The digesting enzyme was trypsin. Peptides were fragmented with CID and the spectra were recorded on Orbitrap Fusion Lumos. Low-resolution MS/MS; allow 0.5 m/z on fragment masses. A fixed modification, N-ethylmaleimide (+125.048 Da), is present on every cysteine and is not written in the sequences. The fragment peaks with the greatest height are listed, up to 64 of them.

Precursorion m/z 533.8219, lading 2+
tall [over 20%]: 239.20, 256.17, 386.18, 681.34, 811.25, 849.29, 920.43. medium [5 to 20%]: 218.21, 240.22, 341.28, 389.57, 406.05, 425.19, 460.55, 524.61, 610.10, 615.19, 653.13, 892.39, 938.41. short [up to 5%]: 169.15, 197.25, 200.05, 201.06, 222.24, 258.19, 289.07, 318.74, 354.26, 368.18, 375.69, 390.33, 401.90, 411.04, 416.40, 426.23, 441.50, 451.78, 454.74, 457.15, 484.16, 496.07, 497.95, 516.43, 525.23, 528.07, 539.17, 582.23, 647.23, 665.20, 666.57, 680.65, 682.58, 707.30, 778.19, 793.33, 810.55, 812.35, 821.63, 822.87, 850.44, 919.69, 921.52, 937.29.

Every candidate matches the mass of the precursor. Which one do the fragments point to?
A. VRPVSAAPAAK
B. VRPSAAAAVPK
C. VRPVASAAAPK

Chosen: A (VRPVSAAPAAK).

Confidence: 99%
Fragment matches: y(2) = 218.21 | y(4) = 386.18 | y(5) = 457.15 | y(7) = 615.19 | y(9) = 811.25 | y(10) 2+ = 484.16 | b(2) = 256.17 | b(6) = 610.10 | b(7) = 681.34 | b(7) 2+ = 341.28 | b(8) = 778.19 | b(8) 2+ = 389.57 | b(9) = 849.29 | b(9) 2+ = 425.19 | b(10) = 920.43 | y(2)-H2O = 200.05 | y(4)-H2O = 368.18 | b(2)-NH3 = 239.20 | precursor-H2O 2+ = 524.61 | y(9) isotope = 812.35 | b(9) isotope = 850.44 | b(10) isotope = 921.52